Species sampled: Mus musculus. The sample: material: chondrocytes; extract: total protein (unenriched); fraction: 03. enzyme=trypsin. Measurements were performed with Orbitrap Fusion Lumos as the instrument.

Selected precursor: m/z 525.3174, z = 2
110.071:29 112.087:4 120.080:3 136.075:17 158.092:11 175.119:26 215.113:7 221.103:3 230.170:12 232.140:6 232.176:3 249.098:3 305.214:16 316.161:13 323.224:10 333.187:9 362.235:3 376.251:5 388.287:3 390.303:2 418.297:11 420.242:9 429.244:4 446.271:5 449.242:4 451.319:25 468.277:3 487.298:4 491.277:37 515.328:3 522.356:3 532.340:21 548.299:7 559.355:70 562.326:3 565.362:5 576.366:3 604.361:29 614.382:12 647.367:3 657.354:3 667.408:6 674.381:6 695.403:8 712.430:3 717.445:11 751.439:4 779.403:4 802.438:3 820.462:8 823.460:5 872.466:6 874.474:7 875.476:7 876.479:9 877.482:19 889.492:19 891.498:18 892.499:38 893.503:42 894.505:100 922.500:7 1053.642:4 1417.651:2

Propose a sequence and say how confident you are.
{"(+304.21)-ADIITGR": "99%"}

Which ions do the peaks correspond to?
y5 559.355
b2 491.277
b3 604.361
y1 175.119
cleaved tag 305.214
y3-NH3 316.161
y1-NH3 158.092
b4 717.445
y3 333.187
y2-NH3 215.113
y2 232.140
y6 674.381
b1 376.251
y4 446.271
R-NH3 immonium 112.087
y4-NH3 429.244
y6-NH3 657.354
a3 576.366